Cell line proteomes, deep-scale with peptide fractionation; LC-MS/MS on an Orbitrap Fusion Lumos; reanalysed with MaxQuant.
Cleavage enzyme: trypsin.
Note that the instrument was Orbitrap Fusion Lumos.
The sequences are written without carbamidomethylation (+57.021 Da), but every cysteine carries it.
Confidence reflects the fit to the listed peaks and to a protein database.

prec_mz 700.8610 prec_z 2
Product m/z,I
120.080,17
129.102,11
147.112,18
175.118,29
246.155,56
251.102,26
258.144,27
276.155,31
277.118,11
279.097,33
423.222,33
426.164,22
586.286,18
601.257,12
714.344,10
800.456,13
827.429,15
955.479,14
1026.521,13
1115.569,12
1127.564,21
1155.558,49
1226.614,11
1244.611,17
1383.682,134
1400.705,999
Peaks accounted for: 175.12 -> y(1) +R; 246.16 -> y(2) +A; 800.46 -> y(7); 1115.57 -> y(10) +GEE; 1244.61 -> y(11) +E; 601.26 -> b(5); 714.34 -> b(6) +L; 827.43 -> b(7) +I; 955.48 -> b(8) +Q; 1026.52 -> b(9) +A; 1155.56 -> b(10) +E; 1226.61 -> b(11) +A; 1127.56 -> a(10); 1400.71 -> prec
Best match: REGEELIQAEAR
Match probability: 99%
Modifications: none; Mass error: +1.3 ppm; Residues whose order the peaks leave open: G3-E5